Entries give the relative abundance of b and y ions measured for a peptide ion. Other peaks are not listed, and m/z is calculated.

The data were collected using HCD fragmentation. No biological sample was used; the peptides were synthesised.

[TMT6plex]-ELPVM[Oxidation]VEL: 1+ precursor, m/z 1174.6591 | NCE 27
(359.2128, 30) (b1)
(360.2129, 8) (y3)
(472.2969, 100) (b2)
(507.2483, 4) (y4)
(569.3496, 7) (b3)
(668.4180, 26) (b4)
(703.3695, 22) (y6)
(815.4534, 11) (b5)
(816.4536, 37) (y7)
(914.5219, 11) (b6)
(1043.5645, 9) (b7)

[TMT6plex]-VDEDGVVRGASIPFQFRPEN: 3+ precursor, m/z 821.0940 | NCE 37
(329.2386, 24) (b1)
(359.1561, 43) (y3)
(444.2656, 52) (b2)
(515.2573, 5) (y4)
(517.7563, 10) (y8++)
(550.3009, 29) (b8++)
(573.3082, 14) (b3)
(578.8116, 5) (b9++)
(614.3302, 5) (b10++)
(657.8462, 33) (b11++)
(662.3256, 10) (y5)
(688.3351, 100) (b4)
(714.3882, 57) (b12++)
(745.3566, 33) (b5)
(762.9146, 10) (b13++)
(790.3842, 10) (y6)
(809.4285, 5) (y14++)
(836.4488, 29) (b14++)
(844.4250, 43) (b6)
(887.4734, 81) (y16++)
(900.4781, 29) (b15++)
(937.4526, 5) (y7)
(943.4934, 14) (b7)
(944.9869, 5) (y17++)
(974.0123, 10) (b16++)
(1009.5081, 19) (y18++)
(1034.5054, 43) (y8)
(1067.0216, 10) (y19++)
(1362.6801, 10) (y12)

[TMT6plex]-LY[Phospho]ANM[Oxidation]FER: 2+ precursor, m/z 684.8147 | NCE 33
(175.1190, 100) (y1)
(304.1616, 14) (y2)
(343.2543, 29) (b1)
(451.2299, 16) (y3)
(586.2839, 11) (b2)
(598.2654, 3) (y4)
(657.3210, 11) (b3)
(712.3083, 1) (y5)
(771.3640, 29) (b4)
(783.3454, 2) (y6)
(918.3994, 8) (b5)
(1026.3750, 3) (y7)
(1065.4678, 3) (b6)
(1194.5104, 7) (b7)

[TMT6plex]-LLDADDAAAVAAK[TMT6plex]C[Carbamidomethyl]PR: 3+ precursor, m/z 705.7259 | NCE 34
(175.1190, 8) (y1)
(272.1717, 17) (y2)
(343.2543, 58) (b1)
(432.2024, 8) (y3)
(456.3383, 25) (b2)
(466.2709, 17) (y6++)
(515.8051, 17) (y7++)
(551.3237, 17) (y8++)
(571.3653, 67) (b3)
(586.8422, 17) (y9++)
(622.3608, 100) (y10++)
(642.4024, 17) (b4)
(679.8742, 50) (y11++)
(757.4293, 25) (b5)
(772.9062, 58) (y13++)
(789.4603, 8) (y4)
(830.4197, 25) (y14++)
(842.4877, 8) (b13++)
(860.4974, 17) (y5)
(872.4563, 50) (b6)
(886.9618, 33) (y15++)
(931.5345, 33) (y6)
(943.4934, 33) (b7)
(971.0294, 8) (b15++)
(1014.5305, 8) (b8)
(1030.6029, 8) (y7)
(1085.5676, 17) (b9)
(1101.6400, 8) (y8)

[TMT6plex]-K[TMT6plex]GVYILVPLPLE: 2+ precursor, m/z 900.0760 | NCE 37
(148.0604, 2) (y1)
(261.1445, 14) (y2)
(358.1973, 64) (y3)
(471.2813, 3) (y4)
(566.8784, 100) (b6++)
(568.3341, 5) (y5)
(587.4281, 6) (b1)
(616.4125, 53) (b7++)
(644.4496, 3) (b2)
(664.9390, 1) (b8++)
(721.4810, 2) (b9++)
(743.5180, 9) (b3)
(906.5813, 15) (b4)
(1019.6653, 23) (b5)
(1132.7494, 35) (b6)
(1231.8179, 23) (b7)
(1441.9547, 3) (b9)

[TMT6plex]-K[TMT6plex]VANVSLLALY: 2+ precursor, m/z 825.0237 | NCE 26
(295.1652, 2) (y2)
(485.8261, 1) (b5++)
(529.3422, 4) (b6++)
(585.8842, 18) (b7++)
(642.4262, 43) (b8++)
(677.9448, 100) (b9++)
(734.4868, 36) (b10++)
(970.6450, 1) (b5)
(1057.6770, 1) (b6)
(1170.7611, 2) (b7)
(1283.8451, 2) (b8)
(1354.8822, 2) (b9)

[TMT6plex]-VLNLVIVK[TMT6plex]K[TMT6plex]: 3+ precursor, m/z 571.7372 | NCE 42
(329.2386, 100) (b1)
(367.2704, 8) (y2++)
(376.2757, 92) (y1)
(416.8047, 19) (y3++)
(442.3227, 59) (b2)
(473.3467, 33) (y4++)
(522.8809, 30) (y5++)
(556.3656, 93) (b3)
(579.4229, 36) (y6++)
(636.4444, 36) (y7++)
(669.4497, 87) (b4)
(692.9865, 51) (y8++)
(733.5336, 35) (y2)
(768.5181, 66) (b5)
(832.6021, 41) (y3)
(881.6022, 30) (b6)
(945.6861, 42) (y4)
(980.6706, 16) (b7)
(1044.7545, 21) (y5)
(1157.8386, 6) (y6)
(1271.8815, 5) (y7)
(1384.9656, 5) (y8)

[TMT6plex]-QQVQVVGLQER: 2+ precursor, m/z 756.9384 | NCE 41
(175.1190, 92) (y1)
(304.1616, 11) (y2)
(358.2288, 94) (b1)
(432.2201, 11) (y3)
(486.2874, 99) (b2)
(545.3042, 8) (y4)
(585.3558, 55) (b3)
(602.3256, 23) (y5)
(701.3940, 21) (y6)
(713.4144, 100) (b4)
(800.4625, 15) (y7)
(812.4828, 44) (b5)
(911.5512, 19) (b6)
(928.5211, 19) (y8)
(968.5726, 24) (b7)
(1027.5895, 18) (y9)
(1081.6567, 3) (b8)
(1155.6481, 17) (y10)

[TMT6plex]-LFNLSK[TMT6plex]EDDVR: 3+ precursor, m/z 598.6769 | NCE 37
(175.1190, 16) (y1)
(274.1874, 100) (y2)
(343.2543, 9) (b1)
(389.2143, 7) (y3)
(490.3227, 4) (b2)
(504.2412, 2) (y4)
(581.3734, 3) (b6++)
(604.3656, 8) (b3)
(645.8947, 3) (b7++)
(652.8540, 2) (y9++)
(703.4082, 14) (b8++)
(717.4497, 2) (b4)
(726.3882, 6) (y10++)
(760.9217, 86) (b9++)
(810.4559, 5) (b10++)

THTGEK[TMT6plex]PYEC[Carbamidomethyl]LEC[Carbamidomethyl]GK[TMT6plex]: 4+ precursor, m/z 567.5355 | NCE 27
(217.1522, 4) (y2++)
(239.1139, 11) (b2)
(297.1676, 33) (y3++)
(327.5169, 2) (b7+++)
(340.1616, 3) (b3)
(361.6889, 3) (y4++)
(376.2757, 20) (y1)
(418.2309, 2) (y5++)
(424.8856, 5) (b9+++)
(433.2972, 74) (y2)
(442.2454, 35) (b6++)
(478.2291, 8) (b10+++)
(490.7718, 5) (b7++)
(498.2462, 2) (y6++)
(515.9238, 6) (b11+++)
(526.2256, 2) (b5)
(558.9380, 10) (b12+++)
(572.3034, 19) (b8++)
(593.3278, 100) (y3)
(612.2816, 3) (b13+++)
(636.8247, 42) (b9++)
(643.3268, 1) (y12+++)
(692.8256, 2) (y9++)
(716.8400, 59) (b10++)
(722.3704, 31) (y4)
(773.3821, 29) (b11++)
(835.4545, 3) (y5)
(837.9034, 27) (b12++)
(883.4835, 3) (b6)

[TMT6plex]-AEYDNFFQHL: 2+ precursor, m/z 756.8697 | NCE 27
(269.1608, 100) (y2)
(301.2073, 4) (b1)
(397.2194, 11) (y3)
(430.2499, 6) (b2)
(544.2878, 7) (y4)
(593.3132, 3) (b3)
(691.3223, 81) (b9++)
(708.3402, 23) (b4)
(805.3992, 11) (y6)
(822.3831, 16) (b5)
(969.4515, 29) (b6)
(1083.4894, 2) (y8)
(1116.5199, 27) (b7)
(1244.5785, 64) (b8)